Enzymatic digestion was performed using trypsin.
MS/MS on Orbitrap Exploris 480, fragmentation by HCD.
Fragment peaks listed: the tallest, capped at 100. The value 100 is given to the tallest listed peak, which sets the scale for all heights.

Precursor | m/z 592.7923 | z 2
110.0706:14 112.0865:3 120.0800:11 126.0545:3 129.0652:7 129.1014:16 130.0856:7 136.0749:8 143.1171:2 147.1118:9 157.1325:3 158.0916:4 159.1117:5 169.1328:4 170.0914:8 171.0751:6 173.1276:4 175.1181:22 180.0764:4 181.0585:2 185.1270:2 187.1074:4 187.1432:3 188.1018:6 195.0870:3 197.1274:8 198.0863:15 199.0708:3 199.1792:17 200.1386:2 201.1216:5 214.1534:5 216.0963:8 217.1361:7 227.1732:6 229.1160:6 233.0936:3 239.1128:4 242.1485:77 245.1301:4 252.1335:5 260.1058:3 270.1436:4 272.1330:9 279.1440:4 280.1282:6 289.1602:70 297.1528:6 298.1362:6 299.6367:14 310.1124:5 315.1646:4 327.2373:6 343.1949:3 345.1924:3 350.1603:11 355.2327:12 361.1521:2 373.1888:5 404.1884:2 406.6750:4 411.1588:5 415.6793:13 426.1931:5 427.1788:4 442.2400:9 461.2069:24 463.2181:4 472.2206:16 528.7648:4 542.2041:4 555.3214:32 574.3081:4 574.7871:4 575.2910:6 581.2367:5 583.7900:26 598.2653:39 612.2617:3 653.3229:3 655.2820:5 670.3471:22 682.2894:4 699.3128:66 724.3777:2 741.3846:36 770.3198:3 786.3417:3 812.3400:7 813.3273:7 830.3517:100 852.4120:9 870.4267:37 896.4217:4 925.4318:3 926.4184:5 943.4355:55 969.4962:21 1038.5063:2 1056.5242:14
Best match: GAIIMTHGDNR
Estimated confidence: very strong, 99%
Modifications: none | Molecular formula: C48H81N17O16S | Precursor mass error: -5.7 ppm | Matched intensity: 63% | Backbone bonds with an ion: 9 of 10 | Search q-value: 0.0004 | Precursor neutral mass: 1183.570 Da | Stretches of unproven order: G1-A2
Annotation: 175.1181 -> y1; 289.1602 -> y2; 404.1884 -> y3; 461.2069 -> y4; 598.2653 -> y5; 299.6367 -> y5^2+; 699.3128 -> y6; 350.1603 -> y6^2+; 830.3517 -> y7; 415.6793 -> y7^2+; 943.4355 -> y8; 472.2206 -> y8^2+; 1056.5242 -> y9; 528.7648 -> y9^2+; 129.0652 -> b2; 242.1485 -> b3; 355.2327 -> b4; 724.3777 -> b7; 896.4217 -> b9; 158.0916 -> y1-NH3; 272.1330 -> y2-NH3; 581.2367 -> y5-NH3; 682.2894 -> y6-NH3; 812.3400 -> y7-H2O; 813.3273 -> y7-NH3; 406.6750 -> y7-H2O^2+; 925.4318 -> y8-H2O; 463.2181 -> y8-H2O^2+; 1038.5063 -> y9-H2O; 214.1534 -> a3; 327.2373 -> a4; 583.7900 -> parent-H2O^2+; 157.1325 -> internal AI-CO; 185.1270 -> internal AI; 195.0870 -> internal HG; 199.1792 -> internal II-CO; 217.1361 -> internal IM-CO; 227.1732 -> internal II; 233.0936 -> internal MT; 239.1128 -> internal TH; 245.1301 -> internal IM; 310.1124 -> internal HGD; 411.1588 -> internal THGD; 110.0706 -> Imm-H; 112.0865 -> Imm-R-NH3